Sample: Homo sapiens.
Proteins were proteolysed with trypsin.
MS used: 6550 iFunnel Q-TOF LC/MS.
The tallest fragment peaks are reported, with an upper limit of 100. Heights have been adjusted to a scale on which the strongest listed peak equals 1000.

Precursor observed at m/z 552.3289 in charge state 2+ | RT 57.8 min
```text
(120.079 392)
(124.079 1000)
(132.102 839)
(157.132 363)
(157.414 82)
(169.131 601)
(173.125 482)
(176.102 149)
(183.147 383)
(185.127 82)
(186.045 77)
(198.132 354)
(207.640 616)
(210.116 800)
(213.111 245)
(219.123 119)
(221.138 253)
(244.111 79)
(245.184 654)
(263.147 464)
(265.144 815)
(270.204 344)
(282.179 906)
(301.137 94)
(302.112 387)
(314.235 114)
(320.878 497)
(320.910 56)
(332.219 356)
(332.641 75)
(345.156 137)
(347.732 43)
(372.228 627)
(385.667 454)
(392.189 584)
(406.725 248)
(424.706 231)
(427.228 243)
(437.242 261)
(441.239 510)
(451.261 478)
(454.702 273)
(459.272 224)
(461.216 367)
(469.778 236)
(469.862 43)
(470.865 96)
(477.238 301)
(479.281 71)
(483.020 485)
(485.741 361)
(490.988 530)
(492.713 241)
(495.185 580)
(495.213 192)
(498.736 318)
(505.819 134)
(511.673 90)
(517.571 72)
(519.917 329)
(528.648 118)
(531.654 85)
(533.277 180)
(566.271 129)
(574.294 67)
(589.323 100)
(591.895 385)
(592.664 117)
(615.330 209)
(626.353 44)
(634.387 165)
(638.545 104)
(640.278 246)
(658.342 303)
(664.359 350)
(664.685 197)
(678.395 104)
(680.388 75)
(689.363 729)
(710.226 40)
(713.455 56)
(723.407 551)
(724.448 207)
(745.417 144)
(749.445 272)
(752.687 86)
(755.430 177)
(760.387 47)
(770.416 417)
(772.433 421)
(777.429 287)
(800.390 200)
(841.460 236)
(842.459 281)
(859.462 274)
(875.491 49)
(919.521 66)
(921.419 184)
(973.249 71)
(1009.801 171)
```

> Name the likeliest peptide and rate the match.
#1 LAPVPFFSLL, probability 99%

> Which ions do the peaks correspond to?
120.079 -> immonium F, 132.102 -> y1, 157.132 -> a2, 185.127 -> b2, 245.184 -> y2, 282.179 -> b3, 332.219 -> y3, 479.281 -> y4, 626.353 -> y5, 723.407 -> y6, 772.433 -> b7, 841.460 -> b8-H2O, 859.462 -> b8, 919.521 -> y8

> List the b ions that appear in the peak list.
b2, b3, b7 and b8.